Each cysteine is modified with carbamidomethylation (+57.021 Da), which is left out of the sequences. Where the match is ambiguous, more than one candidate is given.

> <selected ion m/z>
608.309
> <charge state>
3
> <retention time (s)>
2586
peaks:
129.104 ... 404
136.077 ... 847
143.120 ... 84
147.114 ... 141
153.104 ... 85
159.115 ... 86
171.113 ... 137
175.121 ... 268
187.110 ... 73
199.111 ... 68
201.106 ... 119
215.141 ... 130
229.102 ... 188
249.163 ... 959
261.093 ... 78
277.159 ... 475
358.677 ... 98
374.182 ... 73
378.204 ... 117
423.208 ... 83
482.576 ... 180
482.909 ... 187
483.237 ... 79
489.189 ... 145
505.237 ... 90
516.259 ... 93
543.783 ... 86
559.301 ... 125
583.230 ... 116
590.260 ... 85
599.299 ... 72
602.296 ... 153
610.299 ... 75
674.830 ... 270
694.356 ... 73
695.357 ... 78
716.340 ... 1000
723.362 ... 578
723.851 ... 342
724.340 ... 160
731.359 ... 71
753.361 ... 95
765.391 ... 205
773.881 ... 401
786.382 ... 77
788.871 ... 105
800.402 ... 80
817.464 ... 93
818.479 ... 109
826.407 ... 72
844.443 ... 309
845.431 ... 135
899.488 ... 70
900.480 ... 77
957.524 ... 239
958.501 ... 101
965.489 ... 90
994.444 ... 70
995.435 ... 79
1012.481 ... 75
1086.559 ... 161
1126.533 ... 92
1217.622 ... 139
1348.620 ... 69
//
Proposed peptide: YITPMMELKPNAGSDR [0.99]
Mods: none; Formula: C78H127N21O25S2; Explained intensity: 70%; Bonds covered: 12 of 15; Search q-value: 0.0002; Protein's organism: Homo sapiens; Precursor neutral mass: 1821.905 Da; Stretches of unproven order: Y1-I2, P10-N11, S14-D15
Annotated peaks:
mz,ion
136.08,imm(Y)
171.11,internal-TP-CO
175.12,y1
199.11,internal-TP
201.11,internal-PM-CO
215.14,internal-IT
229.10,internal-PM
249.16,a2
261.09,internal-ME
277.16,b2
358.68,y7++
378.20,b3
482.58,y13+++
482.91,y13+++ M+1
489.19,internal-PMME
505.24,y5
516.26,y14+++
543.78,y10++
602.30,parent-H2O+++
674.83,y12++
695.36,b12++
716.34,y7
723.36,y13++
723.85,b13++
773.88,y14++
826.41,y8-H2O
844.44,y8
957.52,y9
1086.56,y10
1217.62,y11
1348.62,y12

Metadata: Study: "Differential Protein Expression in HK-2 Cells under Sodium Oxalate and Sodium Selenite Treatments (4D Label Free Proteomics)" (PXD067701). The material is from Homo sapiens. Recorded for this sample: strain: HK-2; material: cells. Digestion protease: trypsin. Recorded with HCD fragmentation (instrument: Q Exactive).